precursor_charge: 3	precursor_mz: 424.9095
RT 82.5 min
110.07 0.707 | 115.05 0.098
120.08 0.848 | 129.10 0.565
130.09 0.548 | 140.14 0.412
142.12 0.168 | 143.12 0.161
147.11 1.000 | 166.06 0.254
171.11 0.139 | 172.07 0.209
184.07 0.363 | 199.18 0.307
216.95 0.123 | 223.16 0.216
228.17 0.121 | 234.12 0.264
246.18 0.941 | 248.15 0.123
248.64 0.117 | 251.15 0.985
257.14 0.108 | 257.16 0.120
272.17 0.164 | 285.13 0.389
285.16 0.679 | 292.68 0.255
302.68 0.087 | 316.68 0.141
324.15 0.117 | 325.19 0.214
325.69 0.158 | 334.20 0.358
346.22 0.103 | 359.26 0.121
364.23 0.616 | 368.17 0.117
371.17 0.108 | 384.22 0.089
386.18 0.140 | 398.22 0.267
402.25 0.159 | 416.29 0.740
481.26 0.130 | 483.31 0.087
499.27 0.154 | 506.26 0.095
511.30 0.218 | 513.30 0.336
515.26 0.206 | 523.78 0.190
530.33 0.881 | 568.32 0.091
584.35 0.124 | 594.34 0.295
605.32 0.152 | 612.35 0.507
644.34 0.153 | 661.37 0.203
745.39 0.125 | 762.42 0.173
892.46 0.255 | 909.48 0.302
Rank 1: LLHFTMNGLVK
Match confidence: high
PTMs: none; Explained intensity: 77%; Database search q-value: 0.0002; From protein: Nuclear export receptor crm1 (A0A0F7SET8); Neutral mass: 1271.707 Da; Stretches of unproven order: none
Peak annotations:
110.07	imm. H
120.08	imm. F
129.10	y1-H2O
130.09	y1-NH3
143.12	GL-CO internal
147.11	y1
171.11	GL internal
172.07	NG internal
199.18	a2
223.16	LH-CO internal
228.17	y2-H2O
246.18	y2
251.15	LH internal
257.14	HF-CO internal
285.13	HF internal
285.16	NGL internal
346.22	b3-H2O
359.26	y3
364.23	b3
368.17	HFT-H2O internal
384.22	NGLV internal
386.18	HFT internal
398.22	LHF internal
416.29	y4
483.31	a4
499.27	LHFT internal
511.30	b4
513.30	y5-NH3
515.26	y9-NH3 2+
523.78	y9 2+
530.33	y5
584.35	a5
594.34	b5-H2O
612.35	b5
644.34	y6-NH3
661.37	y6
745.39	y7-NH3
762.42	y7
892.46	y8-NH3
909.48	y8

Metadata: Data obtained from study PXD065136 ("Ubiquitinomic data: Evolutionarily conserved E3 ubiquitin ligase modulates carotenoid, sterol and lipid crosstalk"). This one is from Phaffia rhodozyma. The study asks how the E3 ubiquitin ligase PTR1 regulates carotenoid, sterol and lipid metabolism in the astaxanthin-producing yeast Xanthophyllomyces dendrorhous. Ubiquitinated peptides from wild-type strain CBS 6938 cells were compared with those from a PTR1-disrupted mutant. Conditions of this sample: strain: CBS 6938; genotype: wild type; material: cells; time: 12 h culture; extract: K-ε-GG ubiquitin remnant peptide enrichment. Protease used: trypsin. Fragmentation: HCD; instrument: Q Exactive HF-X.